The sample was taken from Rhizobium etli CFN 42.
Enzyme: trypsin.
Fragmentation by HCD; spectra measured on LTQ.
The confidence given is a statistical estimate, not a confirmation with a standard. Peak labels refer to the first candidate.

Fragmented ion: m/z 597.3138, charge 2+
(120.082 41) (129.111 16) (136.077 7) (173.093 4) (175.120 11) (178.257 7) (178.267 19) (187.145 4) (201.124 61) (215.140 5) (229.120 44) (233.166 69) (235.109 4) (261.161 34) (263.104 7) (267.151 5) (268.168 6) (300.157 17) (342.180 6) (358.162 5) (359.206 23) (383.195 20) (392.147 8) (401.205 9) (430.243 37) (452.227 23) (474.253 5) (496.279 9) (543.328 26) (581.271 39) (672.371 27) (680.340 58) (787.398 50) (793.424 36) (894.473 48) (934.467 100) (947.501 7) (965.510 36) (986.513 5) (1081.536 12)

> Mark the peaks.
y1+ +R 175.120 | y4+ +GGY 452.227 | y5+ +E 581.271 | y6+ +V 680.340 | y7+ +L 793.424 | y8+ +T 894.473 | y9+ +A 965.510 | b2+ +DL 229.120 | b3+ +A 300.157 | b4+ +T 401.205 | y9-H2O+ 947.501 | y9-H2O++ 474.253 | b4-H2O+ 383.195 | b5-H2O+ 496.279 | a2+ 201.124 | AT internal 173.093 | TL-CO internal 187.145 | TL internal 215.140 | immonium Y 136.077

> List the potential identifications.
DLATLVEGGYR
How sure: 0.99
Further peaks fit a co-eluting peptide: LFFDEIAPSR [z=2] - b2+ 261.161 | y3+ 359.206 | y4+ 430.243 | y5+ 543.328 | y6+ 672.371 | y7+ 787.398 | y8+ 934.467 | y9+ 1081.536